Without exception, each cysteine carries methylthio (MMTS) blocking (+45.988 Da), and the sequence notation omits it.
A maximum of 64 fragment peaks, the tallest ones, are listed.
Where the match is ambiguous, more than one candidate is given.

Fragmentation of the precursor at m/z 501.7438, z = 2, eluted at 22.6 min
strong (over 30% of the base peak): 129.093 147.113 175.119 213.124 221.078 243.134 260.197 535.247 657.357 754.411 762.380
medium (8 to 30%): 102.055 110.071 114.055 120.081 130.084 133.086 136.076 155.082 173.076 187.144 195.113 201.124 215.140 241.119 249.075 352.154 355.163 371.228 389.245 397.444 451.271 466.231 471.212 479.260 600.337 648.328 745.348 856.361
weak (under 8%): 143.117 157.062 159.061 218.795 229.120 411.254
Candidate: CVPGPNIEK, strong, 90%
PTMs: only the fixed ones
Formula: C42H71N11O13S2
Calculated monoisotopic mass: 1001.4674 Da
Error: +5.6 ppm
Matched intensity: 32%
Bonds covered: 5 of 8
Precursor neutral mass: 1001.473 Da
Annotation: {"y7": 754.41, "a2": 221.08, "y6": 657.36, "y1": 147.11, "y5": 600.34, "y1-NH3": 130.08, "imm E": 102.06, "b8": 856.36, "b2": 249.08, "internal PGPNI": 479.26, "y3-H2O": 371.23, "y3": 389.25}

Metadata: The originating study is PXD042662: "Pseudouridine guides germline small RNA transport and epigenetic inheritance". The sample under study is from Arabidopsis thaliana. The study asks whether pseudouridine marks inherited germline small RNAs in Arabidopsis and mouse. This proteomics part immunoprecipitates GFP-tagged NHP2, a cofactor of the pseudouridine synthase DKC1, from Arabidopsis plants and compares it with control immunoprecipitations from wild-type Col-0 plants to find interacting proteins such as Argonautes. Experimental condition: extract: anti-GFP immunoprecipitation. Cleaved with trypsin. The mass spectrometer was Orbitrap Exploris 480.